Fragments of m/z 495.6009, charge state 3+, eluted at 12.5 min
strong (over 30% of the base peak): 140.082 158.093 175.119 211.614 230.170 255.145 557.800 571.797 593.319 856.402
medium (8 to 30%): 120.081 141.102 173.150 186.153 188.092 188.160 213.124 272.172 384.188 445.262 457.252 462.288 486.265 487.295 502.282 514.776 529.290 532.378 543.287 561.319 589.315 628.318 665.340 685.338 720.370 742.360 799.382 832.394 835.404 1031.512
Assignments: y1+ +R at 175.12, y2+ +P at 272.17, y5+ +GGA at 457.25, y8+ +GGG at 628.32, y9+ +G at 685.34, y10+ +G at 742.36, y11+ +G at 799.38, y12+ +G at 856.40, b3+ +[TMT6plex]-GTG at 445.26, b10++ at 486.27, b11++ +G at 514.78, b12++ +G at 543.29, b13++ +G at 571.80, y1-NH3+ at 158.09, y2-NH3+ at 255.15, cleaved tag at 230.17
Sequence: [TMT6plex]-GTGR[Dimethyl]GGGGGGGGGAPR
Confidence in the match: 0.90
Mods: a TMT 6/10/11-plex tag on the N-terminus and dimethylation on R4; Formula: C56[13C]4H102N23[15N]O20; Calculated mass: 1483.7807 Da; Precursor error: +0.1 ppm; From protein: Serine/arginine-rich splicing factor 1 (Srsf1, Q6PDM2); Precursor neutral mass: 1483.781 Da; Order taken from the database: G1-G3

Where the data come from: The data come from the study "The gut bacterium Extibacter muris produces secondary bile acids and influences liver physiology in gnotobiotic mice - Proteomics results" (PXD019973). This one is from Mus musculus. Conditions of this sample: material: liver. The protease here was trypsin. Note that the instrument was Q Exactive HF.